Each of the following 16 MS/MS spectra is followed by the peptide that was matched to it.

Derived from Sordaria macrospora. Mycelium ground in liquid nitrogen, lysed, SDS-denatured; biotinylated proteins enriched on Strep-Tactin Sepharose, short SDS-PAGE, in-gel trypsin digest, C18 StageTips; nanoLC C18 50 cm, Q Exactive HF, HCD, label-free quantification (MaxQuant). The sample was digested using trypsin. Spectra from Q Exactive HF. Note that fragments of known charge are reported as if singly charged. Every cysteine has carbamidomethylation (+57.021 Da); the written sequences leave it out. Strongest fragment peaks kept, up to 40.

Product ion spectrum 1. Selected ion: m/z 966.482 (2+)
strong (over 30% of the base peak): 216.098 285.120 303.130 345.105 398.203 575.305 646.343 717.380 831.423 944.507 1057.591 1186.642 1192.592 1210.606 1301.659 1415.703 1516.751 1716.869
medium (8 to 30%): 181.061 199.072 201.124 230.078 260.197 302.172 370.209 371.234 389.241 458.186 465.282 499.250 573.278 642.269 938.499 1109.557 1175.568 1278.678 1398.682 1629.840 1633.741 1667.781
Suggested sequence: SQSLTNDELLNAAGEELK (0.99)
Modified residues: none
Molecular formula: C80H134N22O33
Observed mass: 1930.949 Da
Fragment ions: y2 = 260.197 | y3 = 389.241 | y5 = 575.305 | y6 = 646.343 | y7 = 717.380 | y8 = 831.423 | y9 = 944.507 | y10 = 1057.591 | y11 = 1186.642 | y12 = 1301.659 | y13 = 1415.703 | y14 = 1516.751 | y15 = 1629.840 | y16 = 1716.869 | b2 = 216.098 | b3 = 303.130 | y3-H2O = 371.234 | y13-NH3 = 1398.682 | b2-NH3 = 199.072 | b3-H2O = 285.120 | b4-H2O = 398.203 | b5-H2O = 499.250 | int(SL) = 201.124 | int(ND) = 230.078 | int(SLT) = 302.172 | int(LNAA) = 370.209

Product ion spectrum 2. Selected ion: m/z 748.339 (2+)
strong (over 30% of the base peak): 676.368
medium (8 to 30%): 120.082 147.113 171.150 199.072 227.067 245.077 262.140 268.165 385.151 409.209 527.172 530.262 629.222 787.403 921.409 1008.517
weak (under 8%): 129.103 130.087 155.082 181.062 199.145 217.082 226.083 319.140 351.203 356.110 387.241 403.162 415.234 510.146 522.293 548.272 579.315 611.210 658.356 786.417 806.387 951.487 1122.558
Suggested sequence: EDENGFQPGLFDK (0.99)
Modified residues: none
Molecular formula: C66H94N16O24
Observed mass: 1494.663 Da
Fragment ions: y1 = 147.113 | y2 = 262.140 | y3 = 409.209 | y4 = 522.293 | y5 = 579.315 | y6 = 676.368 | y8 = 951.487 | y9 = 1008.517 | y10 = 1122.558 | b2 = 245.077 | y1-H2O = 129.103 | y1-NH3 = 130.087 | y6-H2O = 658.356 | y7-H2O = 786.417 | y7-NH3 = 787.403 | b2-H2O = 227.067 | b3-H2O = 356.110 | b5-H2O = 527.172 | a2 = 217.082 | int(PG) = 155.082 | int(PGL) = 268.165 | int(NGF) = 319.140 | int(PGLF) = 415.234 | int(PGLFD) = 530.262 | immonium F = 120.082

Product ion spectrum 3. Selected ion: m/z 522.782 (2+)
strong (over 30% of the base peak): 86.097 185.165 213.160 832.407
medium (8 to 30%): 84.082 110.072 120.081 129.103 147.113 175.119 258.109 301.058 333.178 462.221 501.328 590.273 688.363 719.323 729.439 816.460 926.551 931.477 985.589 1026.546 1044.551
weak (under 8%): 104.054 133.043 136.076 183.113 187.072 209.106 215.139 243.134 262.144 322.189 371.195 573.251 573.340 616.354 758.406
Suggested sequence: LVLEQEADK (0.99)
Modified residues: none
Molecular formula: C45H77N11O17
Observed mass: 1043.549 Da
Fragment ions: y1 = 147.113 | y2 = 262.144 | y3 = 333.178 | y4 = 462.221 | y6 = 719.323 | y7 = 832.407 | y8 = 931.477 | b2 = 213.160 | y1-H2O = 129.103 | y5-NH3 = 573.251 | a2 = 185.165 | int(AD) = 187.072 | int(LE-CO) = 215.139 | int(LE) = 243.134 | int(EQ) = 258.109 | int(LEQ) = 371.195 | immonium K-NH3 = 84.082 | immonium L/I = 86.097

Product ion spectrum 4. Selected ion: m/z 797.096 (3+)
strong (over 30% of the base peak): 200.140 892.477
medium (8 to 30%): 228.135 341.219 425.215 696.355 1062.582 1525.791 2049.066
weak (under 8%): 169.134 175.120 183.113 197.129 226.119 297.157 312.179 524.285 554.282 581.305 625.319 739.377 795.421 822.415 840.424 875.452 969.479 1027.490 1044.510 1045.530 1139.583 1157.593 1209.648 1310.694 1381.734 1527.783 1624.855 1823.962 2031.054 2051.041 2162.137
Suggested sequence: NILPQAQVGSATFGIPVAANQHR (0.99)
Modified residues: none
Molecular formula: C105H169N33O31
Observed mass: 2388.266 Da
Fragment ions: y1 = 175.120 | y2 = 312.179 | y4 = 554.282 | y5 = 625.319 | y6 = 696.355 | y7 = 795.421 | y8 = 892.477 | y10 = 1062.582 | y11 = 1209.648 | y12 = 1310.694 | y13 = 1381.734 | y15 = 1525.791 | y16 = 1624.855 | y18 = 1823.962 | y20 = 2049.066 | y21 = 2162.137 | b2 = 228.135 | b3 = 341.219 | y8-NH3 = 875.452 | y20-H2O = 2031.054 | a2 = 200.140 | int(PV-CO) = 169.134 | int(PV) = 197.129 | int(PQ) = 226.119 | int(PQA) = 297.157 | int(PQAQ) = 425.215 | int(PQAQV) = 524.285 | int(PQAQVG) = 581.305

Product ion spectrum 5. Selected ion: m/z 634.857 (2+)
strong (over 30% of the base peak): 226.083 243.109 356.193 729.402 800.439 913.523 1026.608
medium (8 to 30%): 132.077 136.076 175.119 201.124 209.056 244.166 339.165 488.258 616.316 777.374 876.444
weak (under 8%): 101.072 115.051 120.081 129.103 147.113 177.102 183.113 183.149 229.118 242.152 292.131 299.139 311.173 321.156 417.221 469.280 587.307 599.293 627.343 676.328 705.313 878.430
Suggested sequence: NQIIAIQAQNR (0.99)
Modified residues: none
Molecular formula: C53H93N19O17
Observed mass: 1267.699 Da
Fragment ions: y1 = 175.119 | y3 = 417.221 | y4 = 488.258 | y5 = 616.316 | y6 = 729.402 | y7 = 800.439 | y8 = 913.523 | y9 = 1026.608 | b2 = 243.109 | b3 = 356.193 | b4 = 469.280 | y5-NH3 = 599.293 | b2-NH3 = 226.083 | b3-NH3 = 339.165 | int(QI) = 242.152 | immonium Q = 101.072

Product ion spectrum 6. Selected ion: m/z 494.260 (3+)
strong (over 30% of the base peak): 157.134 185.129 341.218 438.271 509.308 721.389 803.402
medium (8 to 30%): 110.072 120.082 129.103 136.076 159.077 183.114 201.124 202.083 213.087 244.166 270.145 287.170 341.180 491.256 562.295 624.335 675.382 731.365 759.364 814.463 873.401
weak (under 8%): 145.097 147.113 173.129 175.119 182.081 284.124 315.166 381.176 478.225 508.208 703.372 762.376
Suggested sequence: IASSLSSNPDAPPPK (0.99)
Modified residues: none
Molecular formula: C64H105N17O23
Observed mass: 1479.758 Da
Fragment ions: y1 = 147.113 | y2 = 244.166 | y3 = 341.218 | y4 = 438.271 | y5 = 509.308 | y6 = 624.335 | y7 = 721.389 | b2 = 185.129 | y1-H2O = 129.103 | y7-H2O = 703.372 | b4-H2O = 341.180 | a2 = 157.134 | int(AS) = 159.077 | int(SL-CO) = 173.129 | int(SL-H2O) = 183.114 | int(SL) = 201.124 | int(SN) = 202.083 | int(PD) = 213.087 | int(PDA) = 284.124 | int(PDAP) = 381.176

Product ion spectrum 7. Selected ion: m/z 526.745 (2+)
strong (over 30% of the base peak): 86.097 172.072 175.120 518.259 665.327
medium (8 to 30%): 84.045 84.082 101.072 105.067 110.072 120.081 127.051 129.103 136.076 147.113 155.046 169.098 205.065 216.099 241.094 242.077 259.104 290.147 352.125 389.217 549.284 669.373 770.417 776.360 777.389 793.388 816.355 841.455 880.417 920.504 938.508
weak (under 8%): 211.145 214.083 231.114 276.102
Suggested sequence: M[+15.9949]GAEVTAAMR (0.90)
Modified residues: oxidation on M1
Molecular formula: C41H73N13O15S2
Observed mass: 1051.475 Da
Fragment ions: y1 = 175.120 | y5 = 549.284 | y7 = 777.389 | b2 = 205.065 | b3 = 276.102 | immonium E-H2O = 84.045

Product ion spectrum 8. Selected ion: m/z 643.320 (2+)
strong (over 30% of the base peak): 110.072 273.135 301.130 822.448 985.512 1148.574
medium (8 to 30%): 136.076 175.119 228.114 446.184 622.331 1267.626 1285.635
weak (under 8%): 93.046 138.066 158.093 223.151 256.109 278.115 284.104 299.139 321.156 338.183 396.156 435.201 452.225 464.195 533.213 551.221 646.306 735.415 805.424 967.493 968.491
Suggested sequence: HYYSIGINYR (0.99)
Modified residues: none
Molecular formula: C60H84N16O16
Observed mass: 1284.625 Da
Fragment ions: y1 = 175.119 | y2 = 338.183 | y3 = 452.225 | y5 = 622.331 | y6 = 735.415 | y7 = 822.448 | y8 = 985.512 | y9 = 1148.574 | b2 = 301.130 | b3 = 464.195 | b4 = 551.221 | y1-NH3 = 158.093 | y2-NH3 = 321.156 | y3-NH3 = 435.201 | y7-NH3 = 805.424 | y8-H2O = 967.493 | y8-NH3 = 968.491 | b3-H2O = 446.184 | b4-H2O = 533.213 | a2 = 273.135 | parent = 1285.635 | int(NY) = 278.115 | immonium H = 110.072 | immonium Y = 136.076

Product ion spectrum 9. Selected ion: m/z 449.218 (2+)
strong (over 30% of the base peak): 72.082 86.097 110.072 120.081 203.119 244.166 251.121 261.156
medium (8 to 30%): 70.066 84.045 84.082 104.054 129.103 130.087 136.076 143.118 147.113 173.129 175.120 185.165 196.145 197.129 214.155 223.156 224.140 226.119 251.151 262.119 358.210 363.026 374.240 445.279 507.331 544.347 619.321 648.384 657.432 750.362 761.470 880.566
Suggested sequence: FMNFNPK (0.99)
Modified residues: none
Molecular formula: C42H60N10O10S
Observed mass: 896.421 Da
Fragment ions: y1 = 147.113 | y2 = 244.166 | y3 = 358.210 | y5 = 619.321 | y6 = 750.362 | y1-H2O = 129.103 | y1-NH3 = 130.087 | a2 = 251.121 | immonium P = 70.066 | immonium K-NH3 = 84.082 | immonium M = 104.054 | immonium F = 120.081

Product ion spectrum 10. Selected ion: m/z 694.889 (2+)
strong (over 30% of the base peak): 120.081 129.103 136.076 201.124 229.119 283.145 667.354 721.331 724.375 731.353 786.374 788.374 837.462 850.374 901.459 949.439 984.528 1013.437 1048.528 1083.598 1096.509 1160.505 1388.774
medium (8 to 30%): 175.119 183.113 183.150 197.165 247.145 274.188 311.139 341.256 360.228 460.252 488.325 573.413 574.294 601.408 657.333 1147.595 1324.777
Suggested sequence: KIVFIGPPGSAM[+15.9949]R (0.95)
Modified residues: oxidation on M12
Molecular formula: C63H105N17O16S
Observed mass: 1387.763 Da
Fragment ions: y1 = 175.119 | y7 = 731.353 | y8 = 788.374 | y9 = 901.459 | y10 = 1048.528 | y11 = 1147.595 | b3 = 341.256 | b4 = 488.325 | b5 = 601.408 | y7-CH4SO = 667.354 | y8-CH4SO = 724.375 | y9-CH4SO = 837.462 | y10-CH4SO = 984.528 | y11-CH4SO = 1083.598 | a5 = 573.413 | parent = 1388.774 | int(IVF) = 360.228 | immonium F = 120.081

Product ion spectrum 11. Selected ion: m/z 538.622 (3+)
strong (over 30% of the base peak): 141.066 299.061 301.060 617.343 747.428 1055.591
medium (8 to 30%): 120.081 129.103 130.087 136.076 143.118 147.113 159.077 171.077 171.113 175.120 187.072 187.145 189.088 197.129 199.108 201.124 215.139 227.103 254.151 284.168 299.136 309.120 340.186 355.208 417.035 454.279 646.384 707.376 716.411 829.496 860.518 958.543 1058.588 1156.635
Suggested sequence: ADGTITPEIVYVAHK (0.99)
Modified residues: none
Molecular formula: C73H116N18O23
Observed mass: 1612.844 Da
Fragment ions: y1 = 147.113 | y3 = 355.208 | y4 = 454.279 | y5 = 617.343 | y6 = 716.411 | y7 = 829.496 | y8 = 958.543 | y9 = 1055.591 | y10 = 1156.635 | b2 = 187.072 | y1-H2O = 129.103 | y1-NH3 = 130.087 | a2 = 159.077 | int(VA-CO) = 143.118 | int(VA) = 171.113 | int(TI-CO) = 187.145 | int(TI-H2O) = 197.129 | int(TP) = 199.108 | int(TI) = 215.139 | int(PE) = 227.103 | int(PEI) = 340.186 | immonium Y = 136.076

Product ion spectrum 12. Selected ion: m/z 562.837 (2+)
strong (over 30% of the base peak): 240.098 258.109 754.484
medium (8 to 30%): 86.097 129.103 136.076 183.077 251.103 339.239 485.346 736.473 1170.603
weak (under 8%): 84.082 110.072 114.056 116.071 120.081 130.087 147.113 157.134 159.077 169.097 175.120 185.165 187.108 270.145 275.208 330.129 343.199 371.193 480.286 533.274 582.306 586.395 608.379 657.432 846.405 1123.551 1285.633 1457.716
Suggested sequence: [+42.0106]-ASGLPATPLKK (0.99)
Modified residues: acetylation on the N-terminus
Molecular formula: C51H89N13O15
Observed mass: 1123.659 Da
Fragment ions: y1 = 147.113 | y2 = 275.208 | y4 = 485.346 | y5 = 586.395 | y6 = 657.432 | y7 = 754.484 | b1 = 114.056 | b3 = 258.109 | b4 = 371.193 | y1-H2O = 129.103 | y1-NH3 = 130.087 | y7-H2O = 736.473 | b2-H2O = 183.077 | b3-H2O = 240.098 | a4 = 343.199 | int(PA) = 169.097 | int(PAT) = 270.145 | int(PLK) = 339.239 | int(PATPL) = 480.286 | int(PATPLK) = 608.379 | immonium K-NH3 = 84.082 | immonium L/I = 86.097

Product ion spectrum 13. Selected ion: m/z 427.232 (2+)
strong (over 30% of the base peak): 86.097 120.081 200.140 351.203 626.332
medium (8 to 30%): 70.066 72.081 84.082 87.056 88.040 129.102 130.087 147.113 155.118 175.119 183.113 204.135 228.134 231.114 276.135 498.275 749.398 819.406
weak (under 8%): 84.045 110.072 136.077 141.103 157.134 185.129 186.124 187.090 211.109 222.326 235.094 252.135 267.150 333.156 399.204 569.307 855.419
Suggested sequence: NLGAFFGK (0.99)
Modified residues: none
Molecular formula: C41H60N10O10
Observed mass: 852.449 Da
Fragment ions: y1 = 147.113 | y2 = 204.135 | y3 = 351.203 | y4 = 498.275 | y5 = 569.307 | y6 = 626.332 | b2 = 228.134 | y1-H2O = 129.102 | y1-NH3 = 130.087 | y2-H2O = 186.124 | b2-NH3 = 211.109 | a1 = 87.056 | a2 = 200.140 | int(GAF) = 276.135 | immonium K-NH3 = 84.082 | immonium L/I = 86.097 | immonium F = 120.081

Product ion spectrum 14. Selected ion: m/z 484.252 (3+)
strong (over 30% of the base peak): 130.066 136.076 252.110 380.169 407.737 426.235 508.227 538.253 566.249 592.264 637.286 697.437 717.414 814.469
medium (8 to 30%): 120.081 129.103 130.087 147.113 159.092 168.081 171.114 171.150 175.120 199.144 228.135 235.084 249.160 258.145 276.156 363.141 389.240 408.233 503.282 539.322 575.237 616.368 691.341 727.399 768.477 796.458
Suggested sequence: NHQWAPTLNIEK (0.99)
Modified residues: none
Molecular formula: C65H99N19O19
Observed mass: 1449.734 Da
Fragment ions: y1 = 147.113 | y2 = 276.156 | y3 = 389.240 | y4 = 503.282 | y5 = 616.368 | y6 = 717.414 | y7 = 814.469 | y7++ = 407.737 | b2 = 252.110 | b3 = 380.169 | b4 = 566.249 | b5 = 637.286 | y1-H2O = 129.103 | y1-NH3 = 130.087 | y2-H2O = 258.145 | y7-H2O = 796.458 | b2-NH3 = 235.084 | b3-NH3 = 363.141 | a4 = 538.253 | int(LN) = 228.135 | int(PTLN) = 426.235 | int(PTLNI) = 539.322 | immonium W = 159.092

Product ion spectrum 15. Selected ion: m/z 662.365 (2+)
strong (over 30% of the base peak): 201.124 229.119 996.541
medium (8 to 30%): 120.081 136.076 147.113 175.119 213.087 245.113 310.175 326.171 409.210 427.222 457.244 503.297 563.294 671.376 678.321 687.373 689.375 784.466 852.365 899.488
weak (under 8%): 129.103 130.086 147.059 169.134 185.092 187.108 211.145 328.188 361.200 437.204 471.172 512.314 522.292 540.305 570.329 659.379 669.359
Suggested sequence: DLVPDLTLFYK (0.99)
Modified residues: none
Molecular formula: C64H98N12O18
Observed mass: 1322.715 Da
Fragment ions: y1 = 147.113 | y2 = 310.175 | y3 = 457.244 | y4 = 570.329 | y5 = 671.376 | y6 = 784.466 | y7 = 899.488 | y8 = 996.541 | b2 = 229.119 | b3 = 328.188 | y1-H2O = 129.103 | y1-NH3 = 130.086 | a2 = 201.124 | int(PD-CO) = 185.092 | int(PD) = 213.087 | int(PDL) = 326.171 | int(PDLT) = 427.222 | int(PDLTL) = 540.305 | int(PDLTLF) = 687.373 | immonium F = 120.081 | immonium Y = 136.076

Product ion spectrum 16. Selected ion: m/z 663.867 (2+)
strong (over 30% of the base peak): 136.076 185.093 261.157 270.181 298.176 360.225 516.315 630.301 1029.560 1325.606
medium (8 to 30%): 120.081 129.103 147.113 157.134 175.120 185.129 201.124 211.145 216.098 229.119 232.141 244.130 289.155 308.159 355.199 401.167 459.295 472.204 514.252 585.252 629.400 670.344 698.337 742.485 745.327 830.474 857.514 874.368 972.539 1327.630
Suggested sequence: [+42.0106]-AALGDDLLGVVNK (0.99)
Modified residues: acetylation on the N-terminus
Molecular formula: C58H99N15O20
Observed mass: 1325.719 Da
Fragment ions: y1 = 147.113 | y2 = 261.157 | y3 = 360.225 | y4 = 459.295 | y5 = 516.315 | y6 = 629.400 | y7 = 742.485 | y8 = 857.514 | y9 = 972.539 | y10 = 1029.560 | b2 = 185.093 | b3 = 298.176 | b4 = 355.199 | b6 = 585.252 | b7 = 698.337 | y1-H2O = 129.103 | y2-NH3 = 244.130 | a3 = 270.181 | a7 = 670.344 | int(AL-CO) = 157.134 | int(AL) = 185.129 | int(DL-CO) = 201.124 | int(DL) = 229.119 | int(LGDD) = 401.167